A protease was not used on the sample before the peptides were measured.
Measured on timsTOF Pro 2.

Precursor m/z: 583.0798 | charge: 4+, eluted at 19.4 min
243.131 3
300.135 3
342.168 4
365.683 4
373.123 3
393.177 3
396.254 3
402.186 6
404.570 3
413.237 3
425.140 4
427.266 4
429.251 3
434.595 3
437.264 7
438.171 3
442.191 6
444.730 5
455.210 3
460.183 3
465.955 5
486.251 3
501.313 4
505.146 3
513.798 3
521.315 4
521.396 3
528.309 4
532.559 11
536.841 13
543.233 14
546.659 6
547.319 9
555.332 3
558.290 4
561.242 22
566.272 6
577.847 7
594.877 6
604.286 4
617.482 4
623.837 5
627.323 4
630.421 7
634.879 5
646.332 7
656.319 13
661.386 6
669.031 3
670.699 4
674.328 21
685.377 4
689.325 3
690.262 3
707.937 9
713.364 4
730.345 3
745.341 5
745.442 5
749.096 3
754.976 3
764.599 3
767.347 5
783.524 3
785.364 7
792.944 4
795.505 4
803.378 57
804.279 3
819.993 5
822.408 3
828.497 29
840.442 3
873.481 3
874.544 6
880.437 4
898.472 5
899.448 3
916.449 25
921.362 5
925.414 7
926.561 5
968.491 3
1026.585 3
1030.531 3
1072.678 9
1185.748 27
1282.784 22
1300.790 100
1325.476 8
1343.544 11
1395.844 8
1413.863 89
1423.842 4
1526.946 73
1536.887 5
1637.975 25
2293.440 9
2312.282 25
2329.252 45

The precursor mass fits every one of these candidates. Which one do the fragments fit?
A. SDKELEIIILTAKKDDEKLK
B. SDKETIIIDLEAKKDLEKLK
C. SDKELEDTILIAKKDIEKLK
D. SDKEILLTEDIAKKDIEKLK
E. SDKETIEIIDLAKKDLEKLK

Candidate E, SDKETIEIIDLAKKDLEKLK. Ion matches (b and y): 3 for A, 11 for B, 9 for C, 10 for D and 18 for E.

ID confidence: confident
Peaks accounted for: {"internal-IE": 243.131, "b7-H2O^2": 393.177, "b7^2": 402.186, "internal-IDLA": 413.237, "y7^2": 437.264, "b4-H2O": 442.191, "b13^3": 486.251, "y8^2": 501.313, "y9-NH3^2": 528.309, "y9^2": 536.841, "b5-H2O": 543.233, "b5": 561.242, "y5": 630.421, "a6": 646.332, "b6-H2O": 656.319, "b6": 674.328, "y6": 745.442, "y13-H2O^2": 754.976, "b7-H2O": 785.364, "b14^2": 792.944, "b7": 803.378, "y14-NH3^2": 819.993, "y14^2": 828.497, "b8-H2O": 898.472, "b8-NH3": 899.448, "b8": 916.449, "y16-H2O^2": 926.561, "b18-H2O^2": 1026.585, "y9": 1072.678, "y10": 1185.748, "y11-H2O": 1282.784, "y11": 1300.790, "y12-H2O": 1395.844, "y12": 1413.863, "y13": 1526.946, "y14-H2O": 1637.975}